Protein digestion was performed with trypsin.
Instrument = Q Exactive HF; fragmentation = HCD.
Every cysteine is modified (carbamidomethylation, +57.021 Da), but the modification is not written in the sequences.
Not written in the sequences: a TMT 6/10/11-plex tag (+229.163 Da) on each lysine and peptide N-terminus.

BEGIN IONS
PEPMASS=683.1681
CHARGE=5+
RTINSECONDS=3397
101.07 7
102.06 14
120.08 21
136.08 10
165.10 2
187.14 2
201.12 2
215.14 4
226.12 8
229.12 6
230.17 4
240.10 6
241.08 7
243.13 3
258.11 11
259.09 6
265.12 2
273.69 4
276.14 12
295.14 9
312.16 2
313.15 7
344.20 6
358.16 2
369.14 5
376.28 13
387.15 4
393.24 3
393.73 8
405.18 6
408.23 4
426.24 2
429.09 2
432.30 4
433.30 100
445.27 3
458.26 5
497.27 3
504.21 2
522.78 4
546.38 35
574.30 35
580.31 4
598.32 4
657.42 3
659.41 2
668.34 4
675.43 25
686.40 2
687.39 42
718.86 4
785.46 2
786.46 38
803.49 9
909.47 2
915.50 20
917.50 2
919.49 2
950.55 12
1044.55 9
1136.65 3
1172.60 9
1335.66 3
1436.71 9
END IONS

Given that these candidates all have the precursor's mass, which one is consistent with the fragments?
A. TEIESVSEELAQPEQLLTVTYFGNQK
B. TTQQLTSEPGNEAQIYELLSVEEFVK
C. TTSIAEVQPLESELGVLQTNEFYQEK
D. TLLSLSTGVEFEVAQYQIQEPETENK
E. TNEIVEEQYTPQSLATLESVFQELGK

E
Looking at matched b and y ions, we get 1 for A, 1 for B, 1 for C, 1 for D and 17 for E.

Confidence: very strong, 99%
Explained peaks: {"immonium Q": 101.07, "immonium E": 102.06, "immonium F": 120.08, "immonium Y": 136.08, "internal TL-CO": 187.14, "internal SL": 201.12, "internal TL": 215.14, "internal PQ": 226.12, "internal VE": 229.12, "tag ion": 230.17, "internal EQ-H2O": 240.10, "internal EI": 243.13, "internal EQ": 258.11, "internal YT": 265.12, "y3^2+": 273.69, "internal FQ": 276.14, "internal PQS-H2O": 295.14, "internal PQS": 313.15, "internal VEE": 358.16, "internal EEQ-H2O": 369.14, "y1": 376.28, "internal EEQ": 387.15, "y5-H2O^2+": 393.24, "y5-NH3^2+": 393.73, "internal FQE": 405.18, "internal PQSL": 426.24, "y2": 433.30, "b2": 445.27, "internal PQSLA": 497.27, "y3": 546.38, "b3": 574.30, "internal PQSLAT": 598.32, "y4": 675.43, "b4": 687.39, "b5": 786.46, "y5": 803.49, "b6": 915.50, "y6": 950.55, "b7": 1044.55, "y8": 1136.65, "b8": 1172.60, "b9": 1335.66, "b10": 1436.71}